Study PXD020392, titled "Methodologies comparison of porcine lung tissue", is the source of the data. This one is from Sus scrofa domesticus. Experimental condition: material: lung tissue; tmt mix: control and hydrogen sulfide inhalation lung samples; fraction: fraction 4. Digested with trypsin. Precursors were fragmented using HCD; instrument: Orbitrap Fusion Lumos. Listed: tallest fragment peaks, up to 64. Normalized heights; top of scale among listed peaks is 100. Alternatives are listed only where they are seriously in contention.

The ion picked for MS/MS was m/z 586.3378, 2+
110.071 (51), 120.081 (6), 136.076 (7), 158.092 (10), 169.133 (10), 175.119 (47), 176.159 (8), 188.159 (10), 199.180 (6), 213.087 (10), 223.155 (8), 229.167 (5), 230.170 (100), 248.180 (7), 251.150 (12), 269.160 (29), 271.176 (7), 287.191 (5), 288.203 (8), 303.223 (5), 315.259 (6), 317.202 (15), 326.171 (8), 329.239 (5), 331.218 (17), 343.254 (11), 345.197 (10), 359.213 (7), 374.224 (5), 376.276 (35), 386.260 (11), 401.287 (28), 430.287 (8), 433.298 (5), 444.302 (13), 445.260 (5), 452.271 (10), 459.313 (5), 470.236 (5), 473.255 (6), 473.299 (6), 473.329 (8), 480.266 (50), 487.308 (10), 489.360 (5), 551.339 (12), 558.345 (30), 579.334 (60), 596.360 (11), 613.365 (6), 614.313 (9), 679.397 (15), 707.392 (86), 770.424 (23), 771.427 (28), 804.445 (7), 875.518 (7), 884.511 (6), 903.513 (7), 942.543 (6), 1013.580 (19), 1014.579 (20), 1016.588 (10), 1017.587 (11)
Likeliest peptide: (+229.16)-SYVQPVHL
Posterior probability: 95%
PTMs: a TMT 6/10/11-plex tag on the N-terminus | Formula: C52[13C]4H87N12[15N]O14 | Error: +0.9 ppm | Explained intensity: 46% | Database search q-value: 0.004 | Precursor neutral mass: 1170.661 Da
Assigned peaks: 110.071: imm(H); 136.076: imm(Y); 230.170: cleaved tag; 251.150: y2-H2O; 269.160: y2; 317.202: b1; 452.271: a2; 480.266: b2; 551.339: a3; 579.334: b3; 679.397: a4; 707.392: b4; 804.445: b5; 875.518: a6; 903.513: b6